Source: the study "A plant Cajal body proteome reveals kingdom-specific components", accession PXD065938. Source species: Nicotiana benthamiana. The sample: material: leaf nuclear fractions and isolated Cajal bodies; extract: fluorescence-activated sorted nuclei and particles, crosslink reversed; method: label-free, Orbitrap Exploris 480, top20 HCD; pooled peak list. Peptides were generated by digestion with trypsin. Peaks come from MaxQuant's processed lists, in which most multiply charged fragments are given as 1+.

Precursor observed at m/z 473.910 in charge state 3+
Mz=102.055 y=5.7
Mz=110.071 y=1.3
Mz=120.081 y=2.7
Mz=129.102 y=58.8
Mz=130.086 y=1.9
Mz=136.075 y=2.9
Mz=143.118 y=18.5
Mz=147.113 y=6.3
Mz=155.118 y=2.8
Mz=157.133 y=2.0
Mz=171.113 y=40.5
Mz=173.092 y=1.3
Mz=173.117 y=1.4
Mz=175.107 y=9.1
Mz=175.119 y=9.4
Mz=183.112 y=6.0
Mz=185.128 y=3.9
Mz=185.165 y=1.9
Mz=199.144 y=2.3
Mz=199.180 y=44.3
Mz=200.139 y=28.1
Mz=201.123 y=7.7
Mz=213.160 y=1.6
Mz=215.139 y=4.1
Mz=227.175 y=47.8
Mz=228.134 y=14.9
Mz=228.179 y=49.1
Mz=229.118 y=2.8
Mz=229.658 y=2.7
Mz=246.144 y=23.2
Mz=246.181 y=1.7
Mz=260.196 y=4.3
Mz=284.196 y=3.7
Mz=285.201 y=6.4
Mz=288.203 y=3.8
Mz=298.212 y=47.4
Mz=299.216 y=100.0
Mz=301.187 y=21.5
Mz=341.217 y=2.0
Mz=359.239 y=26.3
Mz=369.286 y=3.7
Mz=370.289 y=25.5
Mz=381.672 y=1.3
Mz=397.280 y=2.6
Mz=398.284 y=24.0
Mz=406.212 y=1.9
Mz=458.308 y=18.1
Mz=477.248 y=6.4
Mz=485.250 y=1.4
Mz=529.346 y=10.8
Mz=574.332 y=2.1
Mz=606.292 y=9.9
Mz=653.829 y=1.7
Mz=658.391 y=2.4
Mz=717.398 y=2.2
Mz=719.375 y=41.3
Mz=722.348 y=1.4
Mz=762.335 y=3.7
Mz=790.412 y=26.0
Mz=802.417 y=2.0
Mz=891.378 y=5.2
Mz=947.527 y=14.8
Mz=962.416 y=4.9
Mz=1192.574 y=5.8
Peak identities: [(102.055, "imm(E)"), (175.119, "y1"), (229.658, "y4^2"), (288.203, "y2"), (359.239, "y3"), (381.672, "b6^2"), (458.308, "y4"), (529.346, "y5"), (658.391, "y6"), (762.335, "b6"), (891.378, "b7"), (962.416, "b8")]
Candidate: LKEM(ox)EDEAVALR, 0.90
Modified residues: oxidation on M4 | Calculated monoisotopic mass: 1418.7075 Da | Share of listed intensity explained: 11% | Measured neutral mass: 1418.708 Da | Order not fixed by the main ion series: L1-D6